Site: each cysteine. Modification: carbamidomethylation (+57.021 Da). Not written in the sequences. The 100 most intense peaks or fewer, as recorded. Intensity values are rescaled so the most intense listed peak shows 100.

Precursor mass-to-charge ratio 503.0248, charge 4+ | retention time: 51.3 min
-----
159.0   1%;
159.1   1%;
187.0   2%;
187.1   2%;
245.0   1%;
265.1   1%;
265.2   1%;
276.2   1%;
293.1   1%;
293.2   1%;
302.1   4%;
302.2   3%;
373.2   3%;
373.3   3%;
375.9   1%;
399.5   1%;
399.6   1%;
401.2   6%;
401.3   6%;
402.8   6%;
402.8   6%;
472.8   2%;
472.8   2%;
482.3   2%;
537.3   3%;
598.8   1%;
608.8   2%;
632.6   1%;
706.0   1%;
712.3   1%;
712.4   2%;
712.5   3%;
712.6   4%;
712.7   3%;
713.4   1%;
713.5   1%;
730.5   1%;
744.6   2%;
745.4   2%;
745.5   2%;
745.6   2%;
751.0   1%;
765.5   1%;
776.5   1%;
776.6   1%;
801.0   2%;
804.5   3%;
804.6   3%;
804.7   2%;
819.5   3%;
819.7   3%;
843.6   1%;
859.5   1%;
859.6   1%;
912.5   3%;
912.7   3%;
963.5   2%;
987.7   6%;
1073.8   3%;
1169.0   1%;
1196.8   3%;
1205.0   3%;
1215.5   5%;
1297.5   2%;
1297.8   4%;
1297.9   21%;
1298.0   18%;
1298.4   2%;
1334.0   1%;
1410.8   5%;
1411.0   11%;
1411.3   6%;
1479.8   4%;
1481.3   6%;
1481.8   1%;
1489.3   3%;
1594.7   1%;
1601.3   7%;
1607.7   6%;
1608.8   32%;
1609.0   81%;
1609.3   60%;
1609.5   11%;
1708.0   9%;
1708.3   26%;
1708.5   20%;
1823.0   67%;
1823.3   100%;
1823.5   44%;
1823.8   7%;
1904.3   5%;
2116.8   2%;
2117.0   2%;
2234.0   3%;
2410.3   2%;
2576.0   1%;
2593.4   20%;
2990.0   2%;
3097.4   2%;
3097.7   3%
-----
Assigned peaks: 912.7 y8, 1196.8 y11 +AGR, 1297.9 y12 +T, 1411.0 y13 +I, 1609.0 y15 +VV, 537.3 y15^3+, 1708.3 y16 +V, 1823.3 y17 +D, 302.1 b3 +DAD, 401.2 b4 +V, 712.6 b7 +VVI, 373.3 a4
Possible peptides:
#1 DADVVVITAGRPQKPGETR | fairly confident, 90%
Mods: none
Molecular formula: C85H145N27O29
Intensity explained: 36%
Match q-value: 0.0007
Measured neutral mass: 2008.070 Da
Order not shown by the fragments: D1-A2, A9-R11, P12-R19

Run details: The study covers Mycoplasmoides genitalium G37 and Mycoplasma mycoides subsp. capri str. GM12. The sample: strain: JCVI-Syn3A; material: membrane-enriched cell fraction; genotype: synthetic minimal genome; medium: SP4 medium with 3 mg/mL maltose; time: stationary phase; extract: trypsin/Lys-C digest, C18 cleanup. Peptides were generated by digestion with trypsin. Instrument = LTQ Orbitrap Velos Pro. Fragment masses are of low resolution, good to about 0.5 m/z.